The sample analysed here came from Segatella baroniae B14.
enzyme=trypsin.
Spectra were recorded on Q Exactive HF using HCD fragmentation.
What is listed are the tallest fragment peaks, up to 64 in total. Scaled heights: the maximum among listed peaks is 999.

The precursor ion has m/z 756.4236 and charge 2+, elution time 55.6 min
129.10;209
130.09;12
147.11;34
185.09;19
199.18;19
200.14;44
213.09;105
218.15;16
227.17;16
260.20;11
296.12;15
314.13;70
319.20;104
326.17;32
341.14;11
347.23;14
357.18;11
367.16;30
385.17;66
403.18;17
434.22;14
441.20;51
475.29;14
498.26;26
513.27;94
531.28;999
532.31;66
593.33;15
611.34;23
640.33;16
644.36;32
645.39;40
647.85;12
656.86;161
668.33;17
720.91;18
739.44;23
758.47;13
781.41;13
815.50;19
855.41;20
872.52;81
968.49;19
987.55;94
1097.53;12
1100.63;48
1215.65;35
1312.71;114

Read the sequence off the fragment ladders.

Precursor m/z = 756.4236, charge = 2+, neutral mass = 1510.833 Da.

y ladder (C-terminus first), start = water + proton (19.018):
y1 147.11: +128.09 = K
y2 260.20: +113.09 = L/I
y3 347.23: +87.03 = S
y 475.29: +128.06 = a gap consistent with Q, or A + G
y 532.31: +57.02 = G
y 645.39: +113.08 = L/I
y 758.47: +113.08 = L/I
y 815.50: +57.03 = G
y 872.52: +57.02 = G
y 987.55: +115.03 = D
y 1100.63: +113.08 = L/I
y 1215.65: +115.02 = D
y 1312.71: +97.06 = P
Between the last y ion and the whole peptide (MH+): 199.13 = a gap consistent with A + K

b-ion series, N-terminus onward, starting at 1.007 (a proton):
b2 200.14: +199.13 = a gap consistent with A + K
b 640.33: +440.19 = a gap (residues unknown)

Combined: <gap 199.13>PDLDGGLLG<gap 128.06>SLK. These steps give only the mass of each gap. L = Leu or Ile.

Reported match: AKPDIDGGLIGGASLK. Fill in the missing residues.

199.13 Da is AK, whose residues add up to 199.132.
128.06 Da is GA, whose residues add up to 128.059.
Calculated mass 1510.836 Da; observed 1510.833 Da.

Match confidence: secure
Peak labels:
129.10: y1-H2O
656.86: y14^2
1312.71: y14
987.55: y11
872.52: y10
532.31: y6
441.20: internal PDID
1100.63: y12
200.14: b2
645.39: y7
1215.65: y13
147.11: y1
326.17: internal PDI
815.50: y9
720.91: y15^2
640.33: b6
347.23: y3
475.29: y5
758.47: y8
130.09: y1-NH3
647.85: y14-H2O^2
260.20: y2